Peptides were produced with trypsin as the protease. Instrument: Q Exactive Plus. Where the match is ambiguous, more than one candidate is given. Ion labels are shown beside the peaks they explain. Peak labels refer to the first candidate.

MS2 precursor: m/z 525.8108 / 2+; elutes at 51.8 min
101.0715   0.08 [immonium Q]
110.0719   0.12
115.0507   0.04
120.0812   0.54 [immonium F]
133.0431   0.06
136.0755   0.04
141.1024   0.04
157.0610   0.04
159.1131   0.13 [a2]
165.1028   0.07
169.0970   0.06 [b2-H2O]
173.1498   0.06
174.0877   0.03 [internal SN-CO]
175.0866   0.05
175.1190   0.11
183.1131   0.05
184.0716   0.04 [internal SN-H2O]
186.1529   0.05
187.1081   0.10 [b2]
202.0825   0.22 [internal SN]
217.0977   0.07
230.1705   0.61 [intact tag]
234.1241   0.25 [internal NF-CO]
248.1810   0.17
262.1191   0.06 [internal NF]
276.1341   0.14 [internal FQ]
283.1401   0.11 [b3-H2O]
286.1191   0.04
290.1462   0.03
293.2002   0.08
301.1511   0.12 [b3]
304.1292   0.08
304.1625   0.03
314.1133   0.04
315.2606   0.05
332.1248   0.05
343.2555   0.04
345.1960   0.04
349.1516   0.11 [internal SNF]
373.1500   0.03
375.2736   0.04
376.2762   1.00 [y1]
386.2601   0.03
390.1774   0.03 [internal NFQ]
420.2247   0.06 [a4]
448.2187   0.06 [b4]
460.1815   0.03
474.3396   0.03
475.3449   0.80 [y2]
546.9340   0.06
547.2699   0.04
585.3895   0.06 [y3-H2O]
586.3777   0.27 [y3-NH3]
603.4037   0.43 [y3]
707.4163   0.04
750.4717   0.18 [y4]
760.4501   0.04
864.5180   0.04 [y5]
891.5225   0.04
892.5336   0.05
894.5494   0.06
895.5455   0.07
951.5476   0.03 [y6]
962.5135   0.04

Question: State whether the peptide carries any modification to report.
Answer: Yes, list a TMT 6/10/11-plex tag on K7.

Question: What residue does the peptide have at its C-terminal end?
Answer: K = lysine.

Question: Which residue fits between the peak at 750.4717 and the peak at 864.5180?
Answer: It works out to 114.0463, which fits asparagine (N) (residue mass 114.0429).

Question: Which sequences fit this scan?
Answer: VSNFQVK(tmt)
Assignment confidence: 99%

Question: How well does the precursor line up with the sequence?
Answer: We calculate m/z 525.8109, so the error is -0.2 ppm.

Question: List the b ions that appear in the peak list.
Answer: b2, b3 and b4.